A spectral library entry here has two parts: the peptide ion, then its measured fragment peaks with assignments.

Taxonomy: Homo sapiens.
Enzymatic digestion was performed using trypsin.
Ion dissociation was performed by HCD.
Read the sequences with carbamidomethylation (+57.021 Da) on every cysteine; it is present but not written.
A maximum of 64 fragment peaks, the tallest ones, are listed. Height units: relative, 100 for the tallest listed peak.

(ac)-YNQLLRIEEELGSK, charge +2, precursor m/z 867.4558
- 122.864,6.6
- 127.934,6.7
- 129.102,34.5 y1-H2O
- 130.086,14.7 y1-NH3
- 131.566,7.1
- 147.113,57.3 y1
- 151.243,11.9
- 166.183,6.5
- 173.962,7.3
- 178.086,43.4 a1
- 184.710,7.2
- 193.810,6.8
- 216.134,6.9 y2-H2O
- 220.607,7.6
- 234.145,65.9 y2
- 282.163,6.7
- 291.166,100.0 y3
- 320.124,21.2 b2
- 328.653,8.4
- 348.997,7.8
- 365.500,7.5
- 368.926,8.0
- 404.251,51.8 y4
- 405.640,7.5
- 409.944,7.1
- 448.188,21.0 b3
- 456.344,7.5
- 470.521,8.0
- 533.299,21.1 y5
- 552.312,7.8
- 561.279,18.2
- 617.377,7.0
- 662.344,16.9 y6
- 793.548,7.7
- 796.796,8.3
- 830.462,14.3 b6
- 858.443,52.0 precursor-H2O++
- 877.583,11.4
- 906.834,7.9
- 943.566,14.5
- 956.616,12.4
- 1072.617,13.7
- 1079.102,9.1
- 1117.267,9.2
- 1156.651,12.5
- 1170.943,8.0
- 1172.991,8.1
- 1173.694,21.1
- 1201.667,25.4
- 1286.770,12.9
- 1330.665,81.7 b10
- 1397.867,8.8
- 1405.873,8.0
- 1414.834,13.1
- 1415.819,24.0
- 1443.749,55.7 b11
- 1444.813,25.4
- 1487.243,9.0
- 1500.785,44.9 b12
- 1501.770,38.7
- 1502.794,9.0
- 1504.972,8.6
- 1587.875,37.0
- 1677.927,11.7
Confidence in the match: 0.99

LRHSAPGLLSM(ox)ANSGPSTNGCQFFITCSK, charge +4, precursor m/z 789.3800
- 101.071,15.0 Imm-Q
- 120.081,85.2 Imm-F
- 129.102,8.4 y1-H2O
- 133.043,13.2 Imm-C(cam)
- 136.076,32.1
- 199.181,7.9
- 200.139,7.4
- 234.145,18.1 y2
- 267.149,6.5
- 273.119,10.3 int(ANS)
- 289.097,9.4 int(CQ)
- 394.175,34.5 y3
- 402.746,11.7
- 416.743,22.4 b8++
- 457.204,8.2 int(PSTNG)
- 473.285,21.4 b9++
- 494.283,9.2 b4
- 495.223,100.0 y4
- 507.796,13.7 b10-H2O++
- 516.801,8.2 b10++
- 537.325,6.9 a5
- 565.320,57.9 b5
- 581.314,8.5 b11-H2O++
- 590.318,10.2 b11++
- 608.307,58.9 y5
- 625.838,10.0 b12++
- 626.340,10.1 b12++ iso1
- 643.337,7.4
- 682.858,8.6 b13++
- 712.414,9.5
- 719.394,12.6 b7
- 726.375,13.1 b14++
- 745.879,7.6 b15-H2O++
- 746.378,10.8 b15-NH3++
- 754.886,16.5 b15++
- 755.376,96.1 y6
- 783.408,6.2
- 804.484,7.9 a8
- 832.479,35.4 b8
- 837.923,10.3 b17-H2O++
- 846.927,7.2 b17++
- 847.429,8.6 b17++ iso1
- 880.399,7.9
- 882.899,6.5
- 883.069,8.1
- 888.445,6.0 b18-H2O++
- 902.081,9.5
- 902.445,65.5 y7
- 917.567,10.7 a9
- 945.466,6.5 b19-H2O++
- 945.561,28.9 b9
- 954.470,9.2 b19++
- 964.499,7.8
- 974.475,6.1 b20-NH3++
- 982.984,14.9 b20++
- 1013.476,14.4 y8-NH3
- 1017.493,8.9
- 1030.502,21.2 y8
- 1063.000,11.9 b21++
- 1119.021,10.1
- 1127.029,13.7 b22++
- 1190.531,7.6 y9
- 1247.553,10.5 y10
- 1250.664,6.1 b12
Confidence in the match: 0.99